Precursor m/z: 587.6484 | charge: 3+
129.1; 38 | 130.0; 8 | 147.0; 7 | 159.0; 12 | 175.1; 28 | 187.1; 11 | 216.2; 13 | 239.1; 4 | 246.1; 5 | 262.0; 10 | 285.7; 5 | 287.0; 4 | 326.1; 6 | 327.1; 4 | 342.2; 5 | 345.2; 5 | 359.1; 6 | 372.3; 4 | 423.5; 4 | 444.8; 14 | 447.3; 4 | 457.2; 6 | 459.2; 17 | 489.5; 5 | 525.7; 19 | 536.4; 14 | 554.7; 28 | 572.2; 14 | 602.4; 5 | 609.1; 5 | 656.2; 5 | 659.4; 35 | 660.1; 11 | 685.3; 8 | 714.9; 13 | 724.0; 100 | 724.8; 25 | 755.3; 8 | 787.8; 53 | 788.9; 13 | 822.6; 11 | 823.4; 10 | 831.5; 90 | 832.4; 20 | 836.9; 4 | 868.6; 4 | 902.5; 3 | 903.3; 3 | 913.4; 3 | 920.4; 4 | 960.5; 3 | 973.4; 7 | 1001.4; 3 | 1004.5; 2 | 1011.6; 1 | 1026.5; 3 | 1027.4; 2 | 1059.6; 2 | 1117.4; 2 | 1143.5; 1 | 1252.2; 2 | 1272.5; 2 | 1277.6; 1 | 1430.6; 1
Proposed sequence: VSKEMDRETLINVAR [secure]
Mods: none | Theoretical neutral mass: 1759.9251 Da | Error: -1.0 ppm | Share of listed intensity explained: 60% | Bonds covered: 11 of 14 | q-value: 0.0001 | Measured neutral mass: 1759.923 Da | Order not fixed by the main ion series: M5-D6, R7-T9
Fragment matches: 159.0: a(2) | 175.1: y(1) | 187.1: b(2) | 246.1: y(2) | 345.2: y(3) | 459.2: y(4) | 525.7: y(13)+++ | 536.4: y(9)++ | 554.7: y(14)+++ | 572.2: y(5) | 659.4: y(11)++ | 685.3: y(6) | 714.9: y(12)-H2O++ | 724.0: y(12)++ | 787.8: y(13)++ | 822.6: y(14)-H2O++ | 831.5: y(14)++

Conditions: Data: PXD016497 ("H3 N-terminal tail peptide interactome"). The sample was prepared from Xenopus laevis. Conditions of this sample: material: egg extract; extract: biotinylated H3.3 N-terminal tail peptide pull-down, streptavidin beads. Cleaved with trypsin. The instrument was Orbitrap Fusion, and the fragmentation method was HCD. Fragment m/z values are accurate only to about 0.5.